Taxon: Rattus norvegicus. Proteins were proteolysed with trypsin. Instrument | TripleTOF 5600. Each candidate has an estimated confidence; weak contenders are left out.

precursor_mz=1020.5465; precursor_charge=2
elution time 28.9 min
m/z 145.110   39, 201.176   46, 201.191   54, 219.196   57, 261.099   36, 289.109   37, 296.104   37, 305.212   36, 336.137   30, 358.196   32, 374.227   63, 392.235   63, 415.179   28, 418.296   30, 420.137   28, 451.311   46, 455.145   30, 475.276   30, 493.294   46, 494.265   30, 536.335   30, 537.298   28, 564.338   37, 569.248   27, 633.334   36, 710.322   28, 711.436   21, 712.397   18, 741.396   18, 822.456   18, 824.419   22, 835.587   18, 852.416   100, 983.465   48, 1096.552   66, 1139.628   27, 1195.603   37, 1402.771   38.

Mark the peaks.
{"451.31": "y1", "493.29": "b2", "564.34": "b3", "852.42": "b5", "983.47": "b6", "1096.55": "b7", "1195.60": "b8", "475.28": "b2-H2O", "536.34": "a3", "420.14": "internal C[Carbamidomethyl]QM", "305.21": "whole tag"}

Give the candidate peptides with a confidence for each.
[iTRAQ8plex]-STAC[Carbamidomethyl]QMLVC[Carbamidomethyl]YAK[iTRAQ8plex]
Confidence: confident

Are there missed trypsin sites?
Zero.